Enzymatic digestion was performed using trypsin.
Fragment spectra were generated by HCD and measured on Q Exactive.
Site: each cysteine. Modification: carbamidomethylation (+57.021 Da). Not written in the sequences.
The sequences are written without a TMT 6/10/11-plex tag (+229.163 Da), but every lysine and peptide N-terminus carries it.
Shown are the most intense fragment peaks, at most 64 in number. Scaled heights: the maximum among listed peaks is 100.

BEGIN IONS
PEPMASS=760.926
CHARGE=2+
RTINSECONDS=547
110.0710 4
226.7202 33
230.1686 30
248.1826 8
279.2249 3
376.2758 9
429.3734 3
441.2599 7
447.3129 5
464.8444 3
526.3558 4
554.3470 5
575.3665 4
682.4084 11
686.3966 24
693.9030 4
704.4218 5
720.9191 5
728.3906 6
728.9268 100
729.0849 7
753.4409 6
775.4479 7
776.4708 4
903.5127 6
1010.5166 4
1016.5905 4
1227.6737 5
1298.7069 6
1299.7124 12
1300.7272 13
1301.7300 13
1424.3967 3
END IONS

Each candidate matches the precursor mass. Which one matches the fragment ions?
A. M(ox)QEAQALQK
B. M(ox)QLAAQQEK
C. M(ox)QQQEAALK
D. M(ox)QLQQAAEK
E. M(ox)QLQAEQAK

M(ox)QLQAEQAK (E).

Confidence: almost certain
Peak assignments: y1 +K (376.2758), y2 +A (447.3129), y3 +Q (575.3665), y4 +E (704.4218), y5 +A (775.4479), y6 +Q (903.5127), y7 +L (1016.5905), y4-H2O (686.3966), b2-CH4SO (441.2599), b3-CH4SO (554.3470), b4-CH4SO (682.4084), b4-H2O (728.3906), b5-CH4SO (753.4409), precursor-CH4SO++ (728.9268), cleaved tag (230.1686)